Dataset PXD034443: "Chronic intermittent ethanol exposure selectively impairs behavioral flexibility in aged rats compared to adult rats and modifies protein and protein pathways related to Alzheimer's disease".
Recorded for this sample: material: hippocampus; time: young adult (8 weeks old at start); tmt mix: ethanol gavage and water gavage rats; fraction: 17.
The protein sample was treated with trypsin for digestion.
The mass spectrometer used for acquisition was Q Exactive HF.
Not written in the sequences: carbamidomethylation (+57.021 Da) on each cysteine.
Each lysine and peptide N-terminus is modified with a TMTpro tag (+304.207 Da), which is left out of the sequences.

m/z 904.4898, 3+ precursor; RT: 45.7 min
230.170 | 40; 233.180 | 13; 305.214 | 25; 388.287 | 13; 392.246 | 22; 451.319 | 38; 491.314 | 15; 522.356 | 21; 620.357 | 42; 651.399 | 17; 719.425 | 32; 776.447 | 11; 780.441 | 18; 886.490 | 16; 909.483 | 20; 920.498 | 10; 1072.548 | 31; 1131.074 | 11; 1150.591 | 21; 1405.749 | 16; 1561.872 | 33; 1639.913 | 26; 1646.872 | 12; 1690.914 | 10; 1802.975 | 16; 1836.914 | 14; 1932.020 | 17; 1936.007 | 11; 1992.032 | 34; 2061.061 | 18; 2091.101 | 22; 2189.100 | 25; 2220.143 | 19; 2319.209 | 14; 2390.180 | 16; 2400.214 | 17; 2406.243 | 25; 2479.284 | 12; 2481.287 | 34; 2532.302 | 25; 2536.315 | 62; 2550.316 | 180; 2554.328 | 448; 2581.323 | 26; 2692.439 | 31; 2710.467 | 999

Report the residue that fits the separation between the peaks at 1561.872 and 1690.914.
Gap: 129.042 | Match: glutamate (E) | Residue mass: 129.043

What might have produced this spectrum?
SVEVGGSTEGKYEEEAK [0.99]

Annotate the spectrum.
305.214 tag ion, 392.246 b1, 451.319 y1, 491.314 b2, 522.356 y2, 620.357 b3, 651.399 y3, 719.425 b4, 776.447 b5, 780.441 y4, 909.483 y5, 920.498 b7, 1072.548 y6, 1131.074 b16^2, 1150.591 b9, 1561.872 y8, 1639.913 b11, 1690.914 y9, 1802.975 b12, 1932.020 b13, 1936.007 y12, 2061.061 b14

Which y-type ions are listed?
y1, y2, y3, y4, y5, y6, y8, y9 and y12.